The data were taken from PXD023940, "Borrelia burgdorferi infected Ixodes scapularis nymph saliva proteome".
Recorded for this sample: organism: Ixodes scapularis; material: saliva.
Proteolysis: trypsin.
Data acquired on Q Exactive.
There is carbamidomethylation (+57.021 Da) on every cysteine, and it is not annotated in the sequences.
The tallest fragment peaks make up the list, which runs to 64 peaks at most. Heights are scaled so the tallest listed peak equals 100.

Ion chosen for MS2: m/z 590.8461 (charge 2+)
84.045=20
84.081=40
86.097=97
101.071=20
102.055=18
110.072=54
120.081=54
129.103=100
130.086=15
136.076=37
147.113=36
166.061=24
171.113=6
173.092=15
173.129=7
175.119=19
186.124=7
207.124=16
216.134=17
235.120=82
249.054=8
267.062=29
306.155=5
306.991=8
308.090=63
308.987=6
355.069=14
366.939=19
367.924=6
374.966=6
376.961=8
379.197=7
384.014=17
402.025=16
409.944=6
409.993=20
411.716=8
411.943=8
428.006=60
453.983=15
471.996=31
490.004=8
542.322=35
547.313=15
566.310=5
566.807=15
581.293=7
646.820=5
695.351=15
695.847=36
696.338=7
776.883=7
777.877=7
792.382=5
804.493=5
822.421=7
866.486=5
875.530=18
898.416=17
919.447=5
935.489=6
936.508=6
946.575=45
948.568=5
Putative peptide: PHAAFGLQLVK (firm, 99%)
Precursor mass error: +1.0 ppm
Share of listed intensity explained: 50%
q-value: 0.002
Precursor neutral mass: 1179.678 Da
Cleavage: one end was not made by the enzyme
Annotated peaks: imm. Q-NH3 at 84.045, imm. K-NH3 at 84.081, imm. L/I at 86.097, imm. Q at 101.071, imm. H at 110.072, imm. F at 120.081, y1-H2O at 129.103, y1-NH3 at 130.086, y1 at 147.113, a2 at 207.124, b2 at 235.120, b3 at 306.155, b8++ at 411.716, y10++ at 542.322, b6 at 581.293, y7 at 804.493, b8 at 822.421, y8 at 875.530, y9 at 946.575